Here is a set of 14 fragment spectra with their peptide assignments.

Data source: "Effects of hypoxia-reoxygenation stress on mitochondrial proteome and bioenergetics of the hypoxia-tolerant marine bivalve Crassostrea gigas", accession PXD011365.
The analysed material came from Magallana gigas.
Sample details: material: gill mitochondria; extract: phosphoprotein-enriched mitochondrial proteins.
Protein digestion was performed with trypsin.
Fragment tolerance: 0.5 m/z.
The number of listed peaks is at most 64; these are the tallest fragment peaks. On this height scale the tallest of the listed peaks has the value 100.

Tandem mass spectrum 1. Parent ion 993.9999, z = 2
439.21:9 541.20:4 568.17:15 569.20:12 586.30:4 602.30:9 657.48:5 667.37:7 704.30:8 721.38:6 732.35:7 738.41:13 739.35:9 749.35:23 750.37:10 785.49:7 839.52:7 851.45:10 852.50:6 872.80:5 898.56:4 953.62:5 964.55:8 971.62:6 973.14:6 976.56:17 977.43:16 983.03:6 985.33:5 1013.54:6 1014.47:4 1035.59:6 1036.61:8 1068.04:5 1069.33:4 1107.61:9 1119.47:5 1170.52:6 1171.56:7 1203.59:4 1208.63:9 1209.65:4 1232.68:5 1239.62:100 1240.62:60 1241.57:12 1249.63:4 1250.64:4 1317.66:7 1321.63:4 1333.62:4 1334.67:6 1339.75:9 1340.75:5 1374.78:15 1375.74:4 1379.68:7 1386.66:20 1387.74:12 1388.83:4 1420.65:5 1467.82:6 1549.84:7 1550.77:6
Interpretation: YAGASAGAMTAALLAVGYNSK (prob. 0.90)
Annotated peaks: {"y5": 568.17, "y6": 667.37, "y7-NH3": 721.38, "y7": 738.41, "y8": 851.45, "y8 iso1": 852.50, "y9": 964.55, "y10": 1035.59, "b14": 1249.63, "y13-NH3": 1321.63}

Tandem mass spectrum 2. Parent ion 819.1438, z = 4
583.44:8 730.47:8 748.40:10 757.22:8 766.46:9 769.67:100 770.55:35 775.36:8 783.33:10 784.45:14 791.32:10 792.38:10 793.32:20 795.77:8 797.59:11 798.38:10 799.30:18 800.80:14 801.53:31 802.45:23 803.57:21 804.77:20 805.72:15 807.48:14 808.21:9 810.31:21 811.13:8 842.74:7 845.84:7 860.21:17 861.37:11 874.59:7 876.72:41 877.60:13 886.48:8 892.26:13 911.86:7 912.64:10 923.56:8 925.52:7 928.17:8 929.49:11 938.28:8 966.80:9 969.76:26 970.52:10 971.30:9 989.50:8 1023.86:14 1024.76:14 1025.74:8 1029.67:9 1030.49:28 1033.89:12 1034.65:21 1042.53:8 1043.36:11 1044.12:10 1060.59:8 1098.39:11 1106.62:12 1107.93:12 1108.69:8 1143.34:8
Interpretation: SVGDEIFIQAFEDATLPFEDWTHEAHLR (prob. 0.90)
Annotated peaks: {"b7-H2O": 730.47, "b7": 748.40, "y12++": 769.67, "y14++": 876.72, "y15++": 911.86, "y16++": 969.76, "b9": 989.50, "y17++ or b27+++": 1033.89, "b10-H2O": 1042.53, "b10": 1060.59, "y19++": 1143.34}

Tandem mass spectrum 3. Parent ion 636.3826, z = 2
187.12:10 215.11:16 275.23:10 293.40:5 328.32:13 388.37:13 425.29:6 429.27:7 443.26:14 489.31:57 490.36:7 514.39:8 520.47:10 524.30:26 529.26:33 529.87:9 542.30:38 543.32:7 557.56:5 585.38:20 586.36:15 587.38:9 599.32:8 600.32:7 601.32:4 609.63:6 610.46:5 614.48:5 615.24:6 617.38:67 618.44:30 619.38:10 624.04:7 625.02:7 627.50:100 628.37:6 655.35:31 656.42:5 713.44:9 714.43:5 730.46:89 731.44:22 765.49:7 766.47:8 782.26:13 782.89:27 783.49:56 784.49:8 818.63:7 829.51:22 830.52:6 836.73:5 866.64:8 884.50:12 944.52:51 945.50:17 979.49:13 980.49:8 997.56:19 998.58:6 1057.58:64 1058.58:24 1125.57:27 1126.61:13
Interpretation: TLLDVLQTLQK (prob. 0.99)
Annotated peaks: {"a2": 187.12, "b2": 215.11, "y2": 275.23, "b3": 328.32, "y3": 388.37, "b4-H2O": 425.29, "b4": 443.26, "y4": 489.31, "y4 iso1": 490.36, "y9-H2O++": 520.47, "b5-H2O": 524.30, "y9++": 529.26, "b5": 542.30, "b5 iso1": 543.32, "y5-H2O": 599.32, "y5": 617.38, "y5 iso1": 618.44, "parent-H2O++": 627.50, "b6": 655.35, "b6 iso1": 656.42, "y6-NH3": 713.44, "y6-NH3 iso1": 714.43, "y6": 730.46, "y6 iso1": 731.44, "b7-H2O": 765.49, "b7-NH3": 766.47, "b7": 783.49, "b7 iso1": 784.49, "y7": 829.51, "y7 iso1": 830.52, "b8": 884.50, "y8": 944.52, "y8 iso1": 945.50, "b9-H2O": 979.49, "b9-H2O iso1": 980.49, "b9": 997.56, "b9 iso1": 998.58, "y9": 1057.58, "y9 iso1": 1058.58, "b10": 1125.57, "b10 iso1": 1126.61}

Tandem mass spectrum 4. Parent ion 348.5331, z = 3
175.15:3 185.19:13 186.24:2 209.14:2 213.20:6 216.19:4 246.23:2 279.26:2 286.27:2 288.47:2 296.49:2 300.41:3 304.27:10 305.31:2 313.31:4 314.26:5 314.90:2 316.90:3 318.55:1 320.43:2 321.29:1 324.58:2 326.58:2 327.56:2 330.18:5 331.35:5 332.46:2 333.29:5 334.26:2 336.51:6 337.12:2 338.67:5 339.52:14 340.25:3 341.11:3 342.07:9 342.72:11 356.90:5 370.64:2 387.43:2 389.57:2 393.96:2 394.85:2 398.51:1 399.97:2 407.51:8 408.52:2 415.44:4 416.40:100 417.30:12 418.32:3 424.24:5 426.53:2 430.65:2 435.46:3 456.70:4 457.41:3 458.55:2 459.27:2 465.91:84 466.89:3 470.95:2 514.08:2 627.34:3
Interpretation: LVREELER (prob. 0.98)
Annotated peaks: {"y1": 175.15, "a2 or b3++": 185.19, "b2": 213.20, "y2": 304.27, "parent-H2O+++": 342.72, "y6++": 416.40, "y7++": 465.91, "b5": 627.34}

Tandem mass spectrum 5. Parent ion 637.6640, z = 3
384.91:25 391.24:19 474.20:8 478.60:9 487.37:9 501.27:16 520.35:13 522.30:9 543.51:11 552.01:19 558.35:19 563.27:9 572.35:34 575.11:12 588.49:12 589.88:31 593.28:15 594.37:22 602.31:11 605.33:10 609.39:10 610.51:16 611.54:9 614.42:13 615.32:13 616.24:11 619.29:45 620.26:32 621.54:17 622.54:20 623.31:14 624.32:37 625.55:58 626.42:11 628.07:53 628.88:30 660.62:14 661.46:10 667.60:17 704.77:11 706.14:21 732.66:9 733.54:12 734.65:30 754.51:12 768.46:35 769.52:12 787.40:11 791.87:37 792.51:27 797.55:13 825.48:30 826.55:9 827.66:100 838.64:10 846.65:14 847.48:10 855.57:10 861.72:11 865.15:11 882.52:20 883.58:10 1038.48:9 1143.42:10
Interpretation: TM(ox)YVIPFSMGPIGGPLSK (prob. 0.85)
Annotated peaks: {"y8++": 384.91, "y5": 501.27, "y11++": 522.30, "y6": 558.35, "b10++": 572.35, "b5": 624.32, "b13++": 706.14, "b14++": 734.65, "y8": 768.46, "y8 iso1": 769.52, "y9": 825.48, "y9 iso1": 826.55, "b10": 1143.42}

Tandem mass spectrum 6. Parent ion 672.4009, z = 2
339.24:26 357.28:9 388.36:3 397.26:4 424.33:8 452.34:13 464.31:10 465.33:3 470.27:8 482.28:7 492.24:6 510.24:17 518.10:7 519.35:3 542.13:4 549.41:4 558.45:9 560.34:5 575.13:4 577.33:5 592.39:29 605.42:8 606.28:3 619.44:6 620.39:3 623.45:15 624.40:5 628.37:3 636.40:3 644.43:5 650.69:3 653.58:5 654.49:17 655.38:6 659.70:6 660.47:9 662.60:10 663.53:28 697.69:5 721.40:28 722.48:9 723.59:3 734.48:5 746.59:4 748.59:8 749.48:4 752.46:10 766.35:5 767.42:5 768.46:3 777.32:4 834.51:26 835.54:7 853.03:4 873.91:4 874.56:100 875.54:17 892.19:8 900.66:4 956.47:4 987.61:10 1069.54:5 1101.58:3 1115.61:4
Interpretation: EVQIPSLFLLGK (prob. 0.99)
Annotated peaks: {"b3-H2O": 339.24, "b3": 357.28, "b4-H2O": 452.34, "b4": 470.27, "y10++": 558.45, "y5-NH3": 560.34, "y5": 577.33, "b6-H2O": 636.40, "b6": 654.49, "b6 iso1": 655.38, "parent-H2O++": 663.53, "b7": 767.42, "b7 iso1": 768.46, "y8": 874.56, "y8 iso1": 875.54, "y9": 987.61, "y10": 1115.61}

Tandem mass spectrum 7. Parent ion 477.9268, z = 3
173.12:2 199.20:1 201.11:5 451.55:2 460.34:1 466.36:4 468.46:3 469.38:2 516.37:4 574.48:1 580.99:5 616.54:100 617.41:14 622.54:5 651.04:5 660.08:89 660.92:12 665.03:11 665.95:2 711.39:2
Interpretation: ISAEEAEKAGLVSK (prob. 0.90)
Annotated peaks: {"a2": 173.12, "b2": 201.11, "y10++": 516.37, "y11++": 580.99, "y12++": 616.54, "y13-H2O++": 651.04, "y13++": 660.08}

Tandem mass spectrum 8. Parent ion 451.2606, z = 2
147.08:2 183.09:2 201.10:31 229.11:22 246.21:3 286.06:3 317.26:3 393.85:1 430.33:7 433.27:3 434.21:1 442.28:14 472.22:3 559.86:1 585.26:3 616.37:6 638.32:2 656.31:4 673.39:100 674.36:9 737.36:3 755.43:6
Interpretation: DLGWLAVK (prob. 0.99)
Annotated peaks: {"y1": 147.08, "a2": 201.10, "b2": 229.11, "y2": 246.21, "b3": 286.06, "y3": 317.26, "y4": 430.33, "parent-H2O++": 442.28, "b4": 472.22, "b5": 585.26, "y5": 616.37, "b6-H2O": 638.32, "b6": 656.31, "y6": 673.39, "y6 iso1": 674.36, "b7-H2O": 737.36, "b7": 755.43}

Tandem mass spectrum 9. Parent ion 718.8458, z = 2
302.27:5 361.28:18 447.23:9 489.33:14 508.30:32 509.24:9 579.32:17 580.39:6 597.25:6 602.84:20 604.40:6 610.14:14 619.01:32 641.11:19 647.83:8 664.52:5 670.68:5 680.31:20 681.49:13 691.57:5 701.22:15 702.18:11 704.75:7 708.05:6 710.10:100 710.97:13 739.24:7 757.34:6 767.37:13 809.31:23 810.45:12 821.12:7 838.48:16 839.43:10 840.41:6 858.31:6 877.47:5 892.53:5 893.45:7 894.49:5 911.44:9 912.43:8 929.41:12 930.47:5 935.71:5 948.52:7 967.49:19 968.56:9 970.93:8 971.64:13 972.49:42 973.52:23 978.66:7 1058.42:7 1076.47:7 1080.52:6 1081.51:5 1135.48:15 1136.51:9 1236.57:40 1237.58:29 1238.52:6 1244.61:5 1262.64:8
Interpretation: TVTYYETAFWR (prob. 0.99)
Annotated peaks: {"b3": 302.27, "y2": 361.28, "b4-H2O": 447.23, "y3": 508.30, "y3 iso1": 509.24, "y4": 579.32, "y4 iso1": 580.39, "y9++": 619.01, "y5": 680.31, "parent-H2O++": 710.10, "b6-H2O": 739.24, "b6": 757.34, "y6": 809.31, "y6 iso1": 810.45, "b7": 858.31, "b8-H2O": 911.44, "b8": 929.41, "b8 iso1": 930.47, "y7": 972.49, "y7 iso1": 973.52, "b9-H2O": 1058.42, "b9": 1076.47, "y8": 1135.48, "y8 iso1": 1136.51, "y9": 1236.57, "y9 iso1": 1237.58, "b10-H2O": 1244.61, "b10": 1262.64}

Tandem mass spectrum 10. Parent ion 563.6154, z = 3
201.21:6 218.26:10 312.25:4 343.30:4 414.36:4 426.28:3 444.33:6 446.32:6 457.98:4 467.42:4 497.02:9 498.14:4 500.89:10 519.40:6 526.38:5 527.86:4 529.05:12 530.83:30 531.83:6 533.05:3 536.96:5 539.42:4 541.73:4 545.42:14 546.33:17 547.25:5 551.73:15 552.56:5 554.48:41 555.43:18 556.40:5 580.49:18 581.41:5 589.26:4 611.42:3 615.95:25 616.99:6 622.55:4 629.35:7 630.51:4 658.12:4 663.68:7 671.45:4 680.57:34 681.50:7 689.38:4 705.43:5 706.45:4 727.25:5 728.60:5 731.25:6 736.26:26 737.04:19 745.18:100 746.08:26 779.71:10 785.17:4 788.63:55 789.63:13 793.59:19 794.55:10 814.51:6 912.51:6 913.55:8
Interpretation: LSEEAVKQDQDLDAK (prob. 0.99)
Annotated peaks: {"y2": 218.26, "y4": 446.32, "y13+++": 497.02, "b9++": 500.89, "y9++": 530.83, "y10++": 580.49, "y11++": 615.95, "b6": 629.35, "y12++": 680.57, "y6": 689.38, "y13++": 745.18, "y14++": 788.63}

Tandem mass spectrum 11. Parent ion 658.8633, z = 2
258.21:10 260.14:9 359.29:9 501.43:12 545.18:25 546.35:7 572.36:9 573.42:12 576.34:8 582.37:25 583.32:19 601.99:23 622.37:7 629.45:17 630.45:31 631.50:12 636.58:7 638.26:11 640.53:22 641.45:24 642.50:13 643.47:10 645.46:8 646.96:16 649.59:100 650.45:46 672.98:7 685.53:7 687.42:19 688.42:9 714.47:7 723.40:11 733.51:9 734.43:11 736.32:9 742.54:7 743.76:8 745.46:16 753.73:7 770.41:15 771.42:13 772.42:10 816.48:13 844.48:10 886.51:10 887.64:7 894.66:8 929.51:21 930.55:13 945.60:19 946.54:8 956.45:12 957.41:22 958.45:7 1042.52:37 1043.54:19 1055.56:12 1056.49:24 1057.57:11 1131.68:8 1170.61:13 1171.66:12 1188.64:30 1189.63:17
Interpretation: KGWTVDELIQK (prob. 0.99)
Annotated peaks: {"y2-NH3": 258.21, "y4": 501.43, "b5": 572.36, "y5": 630.45, "y5 iso1": 631.50, "parent-H2O++": 649.59, "b6": 687.42, "b6 iso1": 688.42, "y6": 745.46, "b7": 816.48, "y7": 844.48, "b8": 929.51, "b8 iso1": 930.55, "y8": 945.60, "y8 iso1": 946.54, "b9": 1042.52, "b9 iso1": 1043.54, "y9": 1131.68, "b10": 1170.61, "y10": 1188.64, "y10 iso1": 1189.63}

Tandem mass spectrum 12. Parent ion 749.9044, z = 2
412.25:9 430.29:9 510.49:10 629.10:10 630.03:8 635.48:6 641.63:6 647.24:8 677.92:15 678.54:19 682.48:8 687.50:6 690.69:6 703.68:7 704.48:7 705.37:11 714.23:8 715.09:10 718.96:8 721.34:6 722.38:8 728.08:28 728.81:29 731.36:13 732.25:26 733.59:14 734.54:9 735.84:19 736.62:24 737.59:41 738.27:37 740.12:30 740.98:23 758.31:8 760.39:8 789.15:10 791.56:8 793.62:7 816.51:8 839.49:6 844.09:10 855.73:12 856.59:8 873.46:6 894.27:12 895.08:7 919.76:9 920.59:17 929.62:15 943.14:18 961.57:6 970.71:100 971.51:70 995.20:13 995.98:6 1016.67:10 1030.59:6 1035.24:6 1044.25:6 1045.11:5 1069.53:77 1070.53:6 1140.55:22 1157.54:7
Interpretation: TSGLAPVLLEVEDR (prob. 0.90)
Annotated peaks: {"b5-H2O": 412.25, "b5": 430.29, "y5": 647.24, "b8-H2O": 721.34, "y6": 760.39, "y7": 873.46, "y9": 1069.53, "y9 iso1": 1070.53, "y10": 1140.55}

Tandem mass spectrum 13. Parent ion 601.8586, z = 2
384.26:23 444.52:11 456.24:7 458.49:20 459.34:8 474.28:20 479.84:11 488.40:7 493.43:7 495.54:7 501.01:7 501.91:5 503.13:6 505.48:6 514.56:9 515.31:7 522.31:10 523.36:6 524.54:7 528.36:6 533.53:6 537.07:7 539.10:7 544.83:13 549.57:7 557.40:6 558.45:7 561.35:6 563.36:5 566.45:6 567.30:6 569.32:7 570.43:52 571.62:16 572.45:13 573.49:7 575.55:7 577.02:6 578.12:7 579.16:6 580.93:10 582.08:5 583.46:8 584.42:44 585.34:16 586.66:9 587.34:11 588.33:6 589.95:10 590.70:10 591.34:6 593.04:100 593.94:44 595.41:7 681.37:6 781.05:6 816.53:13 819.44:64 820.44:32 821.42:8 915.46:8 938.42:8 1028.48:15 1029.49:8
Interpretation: LNRPLSPHLR (prob. 0.98)
Annotated peaks: {"b3": 384.26, "b8++": 458.49, "y4": 522.31, "y5-H2O": 591.34, "parent-H2O++": 593.04, "b6": 681.37, "y7": 819.44, "y7 iso1": 820.44, "b8": 915.46, "b9": 1028.48, "b9 iso1": 1029.49}

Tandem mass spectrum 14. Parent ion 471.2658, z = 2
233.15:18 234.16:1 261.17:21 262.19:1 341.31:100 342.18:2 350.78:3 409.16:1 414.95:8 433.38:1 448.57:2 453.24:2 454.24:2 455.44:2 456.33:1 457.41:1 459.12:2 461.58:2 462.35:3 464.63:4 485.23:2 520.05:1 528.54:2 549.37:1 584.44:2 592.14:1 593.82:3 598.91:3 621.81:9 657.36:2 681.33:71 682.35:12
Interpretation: FLPVYFR (prob. 0.90)
Annotated peaks: {"a2": 233.15, "b2": 261.17, "y5++": 341.31, "parent-H2O++": 462.35, "y5": 681.33, "y5 iso1": 682.35}